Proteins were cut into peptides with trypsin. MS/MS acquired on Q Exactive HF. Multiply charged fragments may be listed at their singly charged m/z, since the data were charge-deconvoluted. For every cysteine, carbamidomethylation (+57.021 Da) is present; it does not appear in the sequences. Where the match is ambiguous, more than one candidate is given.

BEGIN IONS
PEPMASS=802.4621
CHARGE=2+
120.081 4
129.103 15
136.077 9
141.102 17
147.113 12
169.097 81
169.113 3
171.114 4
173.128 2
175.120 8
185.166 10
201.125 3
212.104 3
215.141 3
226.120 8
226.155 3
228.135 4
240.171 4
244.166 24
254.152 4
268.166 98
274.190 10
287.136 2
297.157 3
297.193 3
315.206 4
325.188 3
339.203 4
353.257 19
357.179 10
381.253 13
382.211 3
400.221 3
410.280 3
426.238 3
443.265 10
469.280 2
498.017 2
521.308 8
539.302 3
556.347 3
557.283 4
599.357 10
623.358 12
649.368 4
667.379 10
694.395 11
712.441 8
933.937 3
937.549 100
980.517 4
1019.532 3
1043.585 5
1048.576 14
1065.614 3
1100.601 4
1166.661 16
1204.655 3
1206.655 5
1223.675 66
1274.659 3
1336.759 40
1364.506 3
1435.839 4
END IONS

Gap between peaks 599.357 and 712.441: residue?
Gap: 113.084 | Match: leucine or isoleucine (L/I) | Residue mass: 113.084

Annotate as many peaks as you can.
147.113 y1
244.166 y2
315.206 y3
443.265 y4
599.357 y6
712.441 y7
937.549 y9
469.280 y9 2+
1065.614 y10
1166.661 y11
1223.675 y12
1336.759 y13
1435.839 y14
169.097 b2
268.166 b3
381.253 b4
667.379 b7
129.103 y1-H2O
226.155 y2-H2O
297.193 y3-H2O
426.238 y4-NH3
1048.576 y10-NH3
1206.655 y12-NH3
521.308 b6-H2O
649.368 b7-H2O
141.102 a2
240.171 a3
353.257 a4
171.114 int. AV
226.120 int. QP
228.135 int. VQ
287.136 int. GTQ
297.157 int. QAP
339.203 int. PQL
400.221 int. IGTQ
623.358 int. PQLGVQ

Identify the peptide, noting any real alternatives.
PAVIGTQPQLGVQAPK (prob. 0.99)

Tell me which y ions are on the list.
y1, y2, y3, y4, y6, y7, y9, y10, y11, y12, y13 and y14.

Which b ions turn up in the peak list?
b2, b3, b4 and b7.